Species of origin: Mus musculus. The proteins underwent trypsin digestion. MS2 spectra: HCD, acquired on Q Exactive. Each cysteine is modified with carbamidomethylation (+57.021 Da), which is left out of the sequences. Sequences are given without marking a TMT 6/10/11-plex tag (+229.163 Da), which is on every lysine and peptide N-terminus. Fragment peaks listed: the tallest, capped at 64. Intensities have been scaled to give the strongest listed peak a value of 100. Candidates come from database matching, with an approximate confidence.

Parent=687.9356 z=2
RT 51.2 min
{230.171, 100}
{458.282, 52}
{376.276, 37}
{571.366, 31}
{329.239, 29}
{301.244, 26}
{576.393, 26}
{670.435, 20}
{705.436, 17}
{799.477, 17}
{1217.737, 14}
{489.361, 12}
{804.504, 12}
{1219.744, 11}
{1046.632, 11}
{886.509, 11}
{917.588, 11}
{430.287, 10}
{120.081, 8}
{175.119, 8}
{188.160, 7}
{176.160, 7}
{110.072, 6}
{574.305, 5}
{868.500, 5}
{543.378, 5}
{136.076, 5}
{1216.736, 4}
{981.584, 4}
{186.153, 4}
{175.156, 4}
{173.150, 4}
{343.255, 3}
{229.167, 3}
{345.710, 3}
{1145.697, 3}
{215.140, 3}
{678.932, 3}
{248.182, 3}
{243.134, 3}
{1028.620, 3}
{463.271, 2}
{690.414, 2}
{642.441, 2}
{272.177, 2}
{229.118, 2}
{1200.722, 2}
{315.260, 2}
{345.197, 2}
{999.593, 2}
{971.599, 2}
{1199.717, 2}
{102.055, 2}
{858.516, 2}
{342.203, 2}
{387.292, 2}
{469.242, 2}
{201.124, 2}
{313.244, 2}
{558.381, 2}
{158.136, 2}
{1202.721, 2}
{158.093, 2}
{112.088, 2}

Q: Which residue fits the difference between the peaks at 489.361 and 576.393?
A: The gap equals 87.032 and corresponds to serine (S), which has a residue mass of 87.032.

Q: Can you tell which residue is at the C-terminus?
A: Lysine (K).

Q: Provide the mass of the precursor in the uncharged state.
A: First m/z − 1.00728, then × 2: 1373.857 Da.

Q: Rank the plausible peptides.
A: VELVESLK
Probability: 0.99

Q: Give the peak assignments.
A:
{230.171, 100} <intact tag>
{458.282, 52} <b2>
{376.276, 37} <y1>
{571.366, 31} <b3>
{329.239, 29} <b1>
{301.244, 26} <a1>
{576.393, 26} <y3>
{670.435, 20} <b4>
{705.436, 17} <y4>
{799.477, 17} <b5>
{1217.737, 14} <?>
{489.361, 12} <y2>
{804.504, 12} <y5>
{1219.744, 11} <?>
{1046.632, 11} <y7>
{886.509, 11} <b6>
{917.588, 11} <y6>
{430.287, 10} <a2>
{120.081, 8} <?>
{175.119, 8} <?>
{188.160, 7} <?>
{176.160, 7} <?>
{110.072, 6} <?>
{574.305, 5} <?>
{868.500, 5} <b6-18>
{543.378, 5} <?>
{136.076, 5} <?>
{1216.736, 4} <?>
{981.584, 4} <b7-18>
{186.153, 4} <?>
{175.156, 4} <?>
{173.150, 4} <?>
{343.255, 3} <?>
{229.167, 3} <?>
{345.710, 3} <?>
{1145.697, 3} <?>
{215.140, 3} <internal EL-28>
{678.932, 3} <precursor-18(2+)>
{248.182, 3} <?>
{243.134, 3} <internal EL>
{1028.620, 3} <y7-18>
{463.271, 2} <?>
{690.414, 2} <?>
{642.441, 2} <a4>
{272.177, 2} <?>
{229.118, 2} <internal VE>
{1200.722, 2} <?>
{315.260, 2} <?>
{345.197, 2} <?>
{999.593, 2} <b7>
{971.599, 2} <a7>
{1199.717, 2} <?>
{102.055, 2} <E immonium>
{858.516, 2} <a6>
{342.203, 2} <internal ELV>
{387.292, 2} <?>
{469.242, 2} <?>
{201.124, 2} <internal SL>
{313.244, 2} <?>
{558.381, 2} <y3-18>
{158.136, 2} <?>
{1202.721, 2} <?>
{158.093, 2} <?>
{112.088, 2} <?>

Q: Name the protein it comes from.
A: Lipid droplet-regulating VLDL assembly factor AUP1 (Aup1, P70295), residues 136 to 143.

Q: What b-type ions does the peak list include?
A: b1, b2, b3, b4, b5, b6 and b7.

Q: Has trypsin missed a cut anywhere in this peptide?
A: Missed sites: 0.

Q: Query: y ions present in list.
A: y1, y2, y3, y4, y5, y6 and y7.